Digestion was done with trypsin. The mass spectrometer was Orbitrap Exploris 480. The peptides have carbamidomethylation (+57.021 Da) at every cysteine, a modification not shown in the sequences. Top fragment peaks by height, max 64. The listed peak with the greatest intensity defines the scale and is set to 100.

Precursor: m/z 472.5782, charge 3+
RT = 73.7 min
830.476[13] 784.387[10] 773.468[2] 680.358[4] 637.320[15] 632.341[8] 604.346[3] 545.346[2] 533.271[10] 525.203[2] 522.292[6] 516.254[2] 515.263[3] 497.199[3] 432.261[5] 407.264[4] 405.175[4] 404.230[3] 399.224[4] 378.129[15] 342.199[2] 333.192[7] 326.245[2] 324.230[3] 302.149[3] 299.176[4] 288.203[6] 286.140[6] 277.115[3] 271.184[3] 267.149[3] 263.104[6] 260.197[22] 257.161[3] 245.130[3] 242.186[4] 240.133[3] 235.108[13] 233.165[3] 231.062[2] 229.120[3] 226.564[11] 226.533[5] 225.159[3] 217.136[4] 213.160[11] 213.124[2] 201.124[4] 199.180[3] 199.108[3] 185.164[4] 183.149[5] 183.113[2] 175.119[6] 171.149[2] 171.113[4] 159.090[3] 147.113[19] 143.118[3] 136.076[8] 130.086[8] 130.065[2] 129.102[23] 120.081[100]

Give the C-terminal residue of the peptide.
Lysine, i.e. K.

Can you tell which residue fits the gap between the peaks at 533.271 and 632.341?
The interval measures 99.070 and matches valine (V), residue mass 99.068.

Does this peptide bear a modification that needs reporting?
No reportable modification.

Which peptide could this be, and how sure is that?
KQFEVFDDFIK [high]

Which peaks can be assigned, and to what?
{"120.081": "b(2)-18^2+", "129.102": "y(1)-18", "130.086": "y(1)-17", "147.113": "y(1)", "201.124": "internal EV-28", "229.120": "internal EV", "231.062": "internal DD", "235.108": "internal FD-28", "240.133": "b(2)-17", "242.186": "y(2)-18", "257.161": "b(2)", "260.197": "y(2)", "263.104": "internal FD", "378.129": "internal FDD", "404.230": "b(3)", "405.175": "internal QFE", "407.264": "y(3)", "515.263": "b(4)-18", "522.292": "y(4)", "533.271": "b(4)", "604.346": "a(5)", "632.341": "b(5)", "637.320": "y(5)", "784.387": "y(6)"}